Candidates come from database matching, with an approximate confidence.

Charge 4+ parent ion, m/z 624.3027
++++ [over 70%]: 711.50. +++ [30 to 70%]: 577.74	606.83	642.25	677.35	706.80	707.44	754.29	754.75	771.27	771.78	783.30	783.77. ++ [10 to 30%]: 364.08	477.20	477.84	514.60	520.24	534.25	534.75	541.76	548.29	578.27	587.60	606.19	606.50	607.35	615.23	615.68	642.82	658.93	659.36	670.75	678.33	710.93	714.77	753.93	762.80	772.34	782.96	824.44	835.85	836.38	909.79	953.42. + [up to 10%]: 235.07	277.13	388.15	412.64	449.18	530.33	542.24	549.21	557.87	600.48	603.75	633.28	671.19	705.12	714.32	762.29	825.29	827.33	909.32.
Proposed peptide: HTPLVEFEEEESDK(tmtpro)RESE [very strong, 99%]
Chemical formula: C100[13C]7H165N25[15N]2O41
Monoisotopic mass: 2493.1832 Da
Precursor mass error: -0.6 ppm
Share of listed intensity explained: 45%
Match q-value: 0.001
From protein: Methylcrotonoyl-CoA carboxylase subunit alpha, mitochondrial (MCCC1, Q96RQ3)
Location: 708-725
Species: Homo sapiens
Measured neutral mass: 2493.182 Da
Order taken from the database: H1-L4, D13-K14
Peak identities:
- 235.07: y2
- 364.08: y3
- 520.24: y4
- 577.74: y7++
- 642.25: y8++
- 706.80: y9++
- 771.27: y10++
- 835.85: y11++
- 557.87: y11+++
- 909.79: y12++
- 449.18: b4
- 548.29: b5
- 677.35: b6
- 824.44: b7
- 412.64: b7++
- 953.42: b8
- 541.76: b9++
- 606.50: b10++
- 670.75: b11++
- 714.32: b12++
- 754.29: b16+++
- 783.30: b17+++
- 530.33: b5-H2O
- 477.20: b8++ or y5++
- 659.36: b6-H2O or b14+++
- 549.21: b5 13C
- 678.33: b6 13C
- 825.29: b7 13C

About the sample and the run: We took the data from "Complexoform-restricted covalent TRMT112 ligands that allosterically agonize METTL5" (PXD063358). Species sampled: Homo sapiens. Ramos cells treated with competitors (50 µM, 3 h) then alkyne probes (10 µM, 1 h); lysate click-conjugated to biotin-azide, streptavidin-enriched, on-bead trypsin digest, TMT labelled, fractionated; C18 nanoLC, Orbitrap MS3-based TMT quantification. Recorded for this sample: strain: Ramos; material: cells; extract: streptavidin enrichment of probe-labelled proteins (protein-directed ABPP); method: TMT multiplex, MS3, Orbitrap; multiplexed conditions: DMSO or competitors FWG-1A, FWG-1B, FWG-2A, FWG-2B (50 µM, 3 h) followed by alkyne probes FWG-3A, FWG-3B, FWG-4A, FWG-4B (10 µM, 1 h); fraction: 01. Enzyme used for proteolysis: trypsin. Fragmentation was carried out by CID. Fragment m/z values are accurate only to about 0.5.